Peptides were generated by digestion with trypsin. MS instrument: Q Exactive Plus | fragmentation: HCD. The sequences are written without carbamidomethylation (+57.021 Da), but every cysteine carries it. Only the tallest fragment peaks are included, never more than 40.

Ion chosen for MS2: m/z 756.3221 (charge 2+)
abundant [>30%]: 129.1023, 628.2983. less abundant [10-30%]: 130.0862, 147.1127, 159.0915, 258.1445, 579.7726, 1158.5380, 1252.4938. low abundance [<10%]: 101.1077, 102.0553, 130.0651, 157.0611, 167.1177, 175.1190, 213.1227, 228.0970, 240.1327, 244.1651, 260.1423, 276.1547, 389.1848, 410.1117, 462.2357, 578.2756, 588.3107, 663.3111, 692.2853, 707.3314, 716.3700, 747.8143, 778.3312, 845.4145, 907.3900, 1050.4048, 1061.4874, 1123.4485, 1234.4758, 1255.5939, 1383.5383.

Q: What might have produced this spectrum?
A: KMESEEDSNWEK
Estimated confidence: almost certain, 99%

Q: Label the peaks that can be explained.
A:
a1: 101.1077
Imm-E: 102.0553
y1-H2O: 129.1023
y1-NH3: 130.0862
y1: 147.1127
Imm-W: 159.0915
y2-H2O: 258.1445
b2: 260.1423
y2: 276.1547
b3: 389.1848
y3: 462.2357
y5: 663.3111
parent-NH3²⁺: 747.8143
y6: 778.3312
y7: 907.3900
b9: 1050.4048
y9: 1123.4485
y10-H2O: 1234.4758
y10: 1252.4938
y11: 1383.5383